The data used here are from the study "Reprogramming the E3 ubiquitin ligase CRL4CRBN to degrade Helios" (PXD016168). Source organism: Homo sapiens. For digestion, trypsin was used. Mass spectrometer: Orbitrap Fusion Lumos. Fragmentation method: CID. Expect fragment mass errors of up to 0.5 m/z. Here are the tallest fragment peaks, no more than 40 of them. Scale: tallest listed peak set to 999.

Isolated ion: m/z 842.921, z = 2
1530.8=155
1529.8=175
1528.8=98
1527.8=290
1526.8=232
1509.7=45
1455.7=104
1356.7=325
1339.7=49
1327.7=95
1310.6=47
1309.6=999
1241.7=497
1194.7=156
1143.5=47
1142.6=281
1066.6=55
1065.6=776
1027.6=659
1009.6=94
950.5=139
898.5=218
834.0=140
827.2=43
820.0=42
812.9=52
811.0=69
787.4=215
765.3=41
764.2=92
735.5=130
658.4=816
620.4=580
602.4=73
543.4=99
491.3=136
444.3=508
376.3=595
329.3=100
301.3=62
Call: [TMT6plex]-VDVDEYDEN[Deamidated]K[TMT6plex] - 99%
Modifications: a TMT 6/10/11-plex tag on the N-terminus, deamidation on N9 and a TMT 6/10/11-plex tag on K10 | Molecular formula: C67[13C]8H115N13[15N]2O28 | Explained intensity: 84% | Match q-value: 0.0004 | Protein match: Actin-related protein 2/3 complex subunit 5 (ARPC5, O15511) | Position in protein: 14-23 | Taxon: Homo sapiens
Ion assignments:
m/z 376.3: y1
m/z 491.3: y2
m/z 620.4: y3
m/z 735.5: y4
m/z 898.5: y5
m/z 1027.6: y6
m/z 1142.6: y7
m/z 1241.7: y8
m/z 1356.7: y9
m/z 329.3: b1
m/z 444.3: b2
m/z 543.4: b3
m/z 658.4: b4
m/z 787.4: b5
m/z 950.5: b6
m/z 1065.6: b7
m/z 1194.7: b8
m/z 1309.6: b9
m/z 602.4: y3-H2O
m/z 1009.6: y6-H2O
m/z 1339.7: y9-NH3
m/z 301.3: a1
m/z 834.0: prec-H2O 2+
m/z 1066.6: b7 isotope
m/z 1143.5: y7 isotope
m/z 1310.6: b9 isotope